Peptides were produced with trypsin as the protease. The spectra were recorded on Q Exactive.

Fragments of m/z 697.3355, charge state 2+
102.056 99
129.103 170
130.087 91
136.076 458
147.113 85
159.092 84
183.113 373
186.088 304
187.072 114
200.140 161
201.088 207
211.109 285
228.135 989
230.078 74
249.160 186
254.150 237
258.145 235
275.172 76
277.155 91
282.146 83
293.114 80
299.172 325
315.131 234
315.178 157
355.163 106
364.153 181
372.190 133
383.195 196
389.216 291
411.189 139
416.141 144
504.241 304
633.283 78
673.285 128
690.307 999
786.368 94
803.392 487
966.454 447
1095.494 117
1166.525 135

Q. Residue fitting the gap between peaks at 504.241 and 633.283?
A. Delta = 129.042; match: glutamate (E) (residue mass 129.043).

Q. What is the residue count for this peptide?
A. 12 residues in total.

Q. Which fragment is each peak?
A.
- 147.113: y1 +K
- 275.172: y2 +Q
- 389.216: y3 +N
- 504.241: y4 +D
- 633.283: y5 +E
- 690.307: y6 +G
- 803.392: y7 +I
- 966.454: y8 +Y
- 1095.494: y9 +E
- 1166.525: y10 +A
- 228.135: b2 +LN
- 299.172: b3 +A
- 129.103: y1-H2O
- 130.087: y1-NH3
- 258.145: y2-NH3
- 372.190: y3-NH3
- 673.285: y6-NH3
- 786.368: y7-NH3
- 211.109: b2-NH3
- 282.146: b3-NH3
- 411.189: b4-NH3
- 200.140: a2
- 186.088: int. NA
- 187.072: int. GE
- 201.088: int. AE
- 230.078: int. DN
- 249.160: int. YI-CO
- 277.155: int. YI
- 293.114: int. EY
- 315.131: int. NAE
- 364.153: int. AEY
- 416.141: int. GEDN
- 102.056: immonium E
- 136.076: immonium Y

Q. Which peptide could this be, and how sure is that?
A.
1. LNAEYIGEDNQK	secure